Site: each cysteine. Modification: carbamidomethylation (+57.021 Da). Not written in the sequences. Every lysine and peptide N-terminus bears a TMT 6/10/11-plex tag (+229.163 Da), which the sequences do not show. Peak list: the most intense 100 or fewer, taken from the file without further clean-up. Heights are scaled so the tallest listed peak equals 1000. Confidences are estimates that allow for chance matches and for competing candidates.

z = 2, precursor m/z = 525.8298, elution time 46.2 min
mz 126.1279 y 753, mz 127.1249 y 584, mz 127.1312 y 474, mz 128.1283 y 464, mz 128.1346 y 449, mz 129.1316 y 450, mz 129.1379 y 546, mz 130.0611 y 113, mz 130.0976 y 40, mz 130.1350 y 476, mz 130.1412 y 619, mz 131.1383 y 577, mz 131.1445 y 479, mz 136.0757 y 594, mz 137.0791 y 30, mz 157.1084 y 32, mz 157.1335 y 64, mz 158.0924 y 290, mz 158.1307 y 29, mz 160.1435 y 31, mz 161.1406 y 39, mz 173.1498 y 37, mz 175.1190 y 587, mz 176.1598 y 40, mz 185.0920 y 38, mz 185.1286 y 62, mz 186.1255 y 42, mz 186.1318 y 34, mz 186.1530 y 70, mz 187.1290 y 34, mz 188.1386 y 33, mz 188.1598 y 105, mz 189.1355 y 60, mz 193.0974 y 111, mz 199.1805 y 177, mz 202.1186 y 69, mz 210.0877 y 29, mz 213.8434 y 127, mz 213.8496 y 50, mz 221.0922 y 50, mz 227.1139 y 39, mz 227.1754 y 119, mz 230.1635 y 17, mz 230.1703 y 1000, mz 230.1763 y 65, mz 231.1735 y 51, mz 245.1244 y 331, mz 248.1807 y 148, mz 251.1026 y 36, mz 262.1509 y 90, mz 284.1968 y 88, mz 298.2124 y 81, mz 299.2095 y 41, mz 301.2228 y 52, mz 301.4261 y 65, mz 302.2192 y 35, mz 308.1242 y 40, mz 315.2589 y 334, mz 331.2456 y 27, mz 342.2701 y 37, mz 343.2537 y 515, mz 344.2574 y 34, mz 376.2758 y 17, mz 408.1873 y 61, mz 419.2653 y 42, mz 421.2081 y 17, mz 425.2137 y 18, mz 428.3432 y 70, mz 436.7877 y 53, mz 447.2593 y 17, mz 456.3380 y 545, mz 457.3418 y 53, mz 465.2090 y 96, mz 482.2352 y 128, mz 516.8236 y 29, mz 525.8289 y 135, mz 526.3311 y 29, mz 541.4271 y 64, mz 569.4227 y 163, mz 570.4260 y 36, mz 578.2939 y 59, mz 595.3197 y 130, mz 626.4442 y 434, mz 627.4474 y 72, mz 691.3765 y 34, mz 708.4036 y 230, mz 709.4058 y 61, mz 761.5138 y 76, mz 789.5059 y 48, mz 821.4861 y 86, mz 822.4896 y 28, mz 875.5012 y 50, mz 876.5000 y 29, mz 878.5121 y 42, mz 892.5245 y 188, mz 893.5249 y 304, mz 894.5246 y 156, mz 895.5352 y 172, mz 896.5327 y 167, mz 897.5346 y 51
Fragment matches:
- y(1), 175.1190
- y(2), 262.1509
- y(3), 425.2137
- y(4), 482.2352
- y(5), 595.3197
- y(6), 708.4036
- b(1), 343.2537
- b(2), 456.3380
- b(3), 569.4227
- b(4), 626.4442
- b(5), 789.5059
- y(1)-H2O, 157.1084
- y(1)-NH3, 158.0924
- y(2)-NH3, 245.1244
- y(3)-NH3, 408.1873
- y(4)-NH3, 465.2090
- y(5)-NH3, 578.2939
- y(6)-NH3, 691.3765
- a(1), 315.2589
- a(2), 428.3432
- a(3), 541.4271
- a(5), 761.5138
- precursor-H2O^2, 516.8236
- precursor^2, 525.8289
- internal GY-CO, 193.0974
- internal LI-CO, 199.1805
- internal GY, 221.0922
- internal LI, 227.1754
- internal YS, 251.1026
- internal LIG, 284.1968
- internal GYS, 308.1242
- internal IGYS, 421.2081
- internal LIGY, 447.2593
- Y immonium, 136.0757
- cleaved tag, 230.1703
- reporter, 126.1279
- reporter, 127.1249
- reporter, 127.1312
- reporter, 128.1283
- reporter, 128.1346
- reporter, 129.1316
- reporter, 129.1379
- reporter, 130.1350
- reporter, 130.1412
- reporter, 131.1383
- reporter, 131.1445
- Y immonium 13C, 137.0791
- cleaved tag 13C, 231.1735
- b(1) 13C, 344.2574
- b(2) 13C, 457.3418
- precursor^2 13C, 526.3311
- b(3) 13C, 570.4260
- b(4) 13C, 627.4474
- y(6) 13C, 709.4058
Leading candidate: ILIGYSR, 99%
Formula: C46[13C]4H84N11[15N]O12; Error: +1.4 ppm; Intensity explained: 81%; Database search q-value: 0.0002; Precursor neutral mass: 1049.645 Da; Order taken from the database: none

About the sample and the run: This one is from Mus musculus. Conditions of this sample: run type: fraction series; material: hippocampus; time: 12 months of age; extract: RIPA-insoluble fraction (8 M urea, 2% SDS); tmt mix: wild type and N40K transgenic; fraction: 36. Enzymatic digestion was performed using trypsin. Instrument = Q Exactive HF; fragmentation = HCD.